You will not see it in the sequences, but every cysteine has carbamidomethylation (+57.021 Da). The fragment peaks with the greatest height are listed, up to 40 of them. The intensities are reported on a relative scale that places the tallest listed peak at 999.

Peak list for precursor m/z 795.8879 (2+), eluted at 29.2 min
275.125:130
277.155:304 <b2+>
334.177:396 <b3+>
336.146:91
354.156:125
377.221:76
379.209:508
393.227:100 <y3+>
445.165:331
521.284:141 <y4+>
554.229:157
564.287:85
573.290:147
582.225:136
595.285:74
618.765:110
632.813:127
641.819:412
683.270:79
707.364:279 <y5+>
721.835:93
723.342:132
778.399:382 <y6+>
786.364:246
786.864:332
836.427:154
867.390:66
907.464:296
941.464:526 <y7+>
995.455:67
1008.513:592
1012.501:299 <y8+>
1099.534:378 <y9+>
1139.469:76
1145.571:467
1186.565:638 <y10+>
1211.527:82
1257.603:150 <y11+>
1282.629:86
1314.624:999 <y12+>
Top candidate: YLGASSAYAWQFAR
Chance of being right: 99%
Formula: C75H103N19O20 | Mass error: -0.9 ppm | Backbone bonds with an ion: 10 of 13 | Protein: Oxidoreductase, aldo/keto reductase family (MXAN_4003, Q1D590) | Position in protein: 153-166 | Organism: Myxococcus xanthus | Observed mass: 1589.761 Da

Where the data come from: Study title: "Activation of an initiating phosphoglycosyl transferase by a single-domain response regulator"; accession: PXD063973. Sample species: Myxococcus xanthus DK 1622. The sample: strain: DK1622 background; material: cells. Proteolytic enzyme: trypsin. Note that the data were acquired on Orbitrap Exploris 480 with HCD fragmentation.